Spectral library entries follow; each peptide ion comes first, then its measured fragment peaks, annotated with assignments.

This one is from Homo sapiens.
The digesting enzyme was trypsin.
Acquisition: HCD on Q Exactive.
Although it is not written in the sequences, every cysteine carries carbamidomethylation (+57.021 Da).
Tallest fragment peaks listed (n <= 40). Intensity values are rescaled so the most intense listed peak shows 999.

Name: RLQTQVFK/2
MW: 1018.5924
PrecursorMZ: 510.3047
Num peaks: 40
193.097 40
212.103 39 internal QT-H2O
225.171 87
230.114 68 internal QT
241.148 120 b4-H2O 2+
249.662 129
250.156 56 b4 2+
253.166 50 b2-NH3
270.193 89 b2
276.172 52 y2-H2O
294.182 305 y2
305.178 100 b5-H2O 2+
338.185 60
381.226 47 b3-NH3
393.251 36 y3
398.252 201 b3
455.274 43
464.265 40
471.304 71 a4
481.291 128 b4-H2O
482.282 49
498.316 52
499.300 246 b4
516.327 220
555.338 42
582.339 42
583.333 111
599.364 251 a5
609.349 34 b5-H2O
610.335 115 b5-NH3
627.359 911 b5
681.403 147
682.421 63
698.432 999 a6
709.405 47 b6-NH3
726.428 487 b6
828.476 51
845.500 342 a7
873.499 112 b7
891.517 40
Assignment confidence: 99%

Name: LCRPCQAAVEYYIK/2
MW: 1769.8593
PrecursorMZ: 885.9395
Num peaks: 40
207.113 55
229.118 77 internal VE
249.160 77
260.197 233 y2
265.118 77 internal EY-CO
274.122 53 b2
293.115 69 internal EY
299.140 102 internal YY-CO
300.115 55
327.134 67 internal YY
386.151 75 internal PCQ
423.262 105 y3
430.225 103 b3
443.705 208 b7 2+
470.710 48 b8-NH3 2+
479.226 400 b8 2+
486.295 70
528.757 196 b9 2+
548.274 53
586.320 51 y4
593.280 129 b10 2+
627.294 59 internal PCQAAV
654.390 55
787.377 60 a6
815.365 68 b6
929.449 107 a8
957.445 426 b8
1028.527 211
1029.513 87
1056.507 235 b9
1157.549 311
1158.567 105
1185.553 999 b10
1320.623 309 a11
1348.622 345 b11
1483.684 599 a12
1511.698 204 b12
1512.681 126
1596.772 224
1597.754 185
Assignment confidence: 99%

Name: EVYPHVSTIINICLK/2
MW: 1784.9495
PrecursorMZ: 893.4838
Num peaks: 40
183.113 148
201.124 764 a2
207.124 206 internal PH-CO
209.140 152 internal HV-CO
228.135 230 internal IN
229.119 231 b2
230.115 134
235.119 999 internal PH
237.136 143 internal HV
246.127 150 internal IC-CO
260.198 160 y2
274.122 145 internal IC
276.168 228
330.166 155
334.189 159 internal PHV
420.227 468 y3
447.231 326
504.257 118
533.312 113 y4
548.282 461
626.296 131 b5
647.359 305 y5
649.367 207 y11 2+
662.323 361
725.362 123 b6
746.391 132
755.380 116 b13-NH3 2+
760.440 239 y6
844.454 120
862.477 165
895.443 138 b8-H2O
940.437 218
975.536 143
1026.532 156 b9
1058.506 138
1061.603 390 y9
1121.573 121
1154.577 136
1160.673 236 y10
1612.832 119
Assignment confidence: 99%

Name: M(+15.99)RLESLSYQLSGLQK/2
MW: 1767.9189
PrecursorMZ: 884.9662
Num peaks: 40
223.121 145
239.151 219
240.135 231
257.162 360 y2-H2O
258.145 999 y2-NH3
275.173 305 y2
292.131 195
305.081 148
388.256 145 y3
418.166 129
445.275 279 y4
482.273 176 b4-CH4SO
532.310 291 y5
562.774 133 b9 2+
746.389 225 b6
769.422 232 b7-CH4SO
815.412 150 b7-H2O
833.426 330 b7
852.964 601 p-CH4SO 2+
904.492 191
932.490 312 b8-CH4SO
949.514 131
996.489 246 b8
1032.550 216
1060.544 493 b9-CH4SO
1096.546 142 a9
1124.546 364 b9
1145.628 348
1173.625 152 b10-CH4SO
1232.662 226
1260.664 186 b11-CH4SO
1289.683 169
1317.684 508 b12-CH4SO
1381.675 132 b12
1402.769 770
1430.759 309 b13-CH4SO
1466.772 177
1530.828 227
1558.831 142 b14-CH4SO
1576.855 144
Assignment confidence: 99%

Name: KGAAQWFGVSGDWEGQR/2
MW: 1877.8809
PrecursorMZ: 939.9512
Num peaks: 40
195.113 67
200.104 177 internal AQ
212.140 85
239.150 85 b3-H2O
240.134 75 b3-NH3
257.161 125 b3
297.156 72
300.204 74 a4
326.146 72
328.199 168 b4
340.200 56
343.174 62 y3-NH3
345.225 126
360.200 442 y3
368.194 227
421.222 62
439.231 165 b5-NH3
456.256 146 b5
489.242 73 y4
614.342 108 a6
625.314 57 b6-NH3
642.340 99 b6
658.296 79 y5-NH3
675.322 999 y5
761.408 57 a7
789.404 87 b7
847.369 165 y7
931.444 59 p-NH3 2+
934.404 413 y8
1033.473 134 y9
1073.479 58
1090.493 866 y10
1220.549 61
1237.562 810 y11
1423.641 627 y12
1534.668 120 y13-NH3
1535.690 84
1551.696 160 y13
1622.750 106 y14
1750.819 115
Assignment confidence: 99%

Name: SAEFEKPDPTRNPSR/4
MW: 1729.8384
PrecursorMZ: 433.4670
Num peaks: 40
185.092 28 internal PS
186.092 30
201.087 30 internal AE
213.087 35 internal PD
222.124 23
231.113 95
240.135 131
249.124 158 internal EF-CO
259.107 20 internal EF-H2O
277.118 40 internal EF
341.183 33 internal KPD
359.205 51 y3
384.209 21
392.216 25
404.228 30
405.223 78 y7-H2O 2+
405.718 119 y7-NH3 2+
414.229 999 y7 2+
456.222 26 y4-NH3
469.253 33 internal PTRN
471.742 22 y8 2+
473.248 59 y4
511.758 23 y9-NH3 2+
515.261 27
519.265 21
520.269 325 y9 2+
575.805 25 y10-NH3 2+
584.317 98 y10 2+
612.322 28 y5-NH3
639.830 24 y11-H2O 2+
648.838 77 y11 2+
653.338 39 internal PTRNPS
670.364 21
671.355 45
713.371 65 y6-NH3
722.377 20 y12 2+
722.872 22 y12 2+ 13C
728.322 25
810.424 94 y7-NH3
827.455 22 y7
Assignment confidence: 99%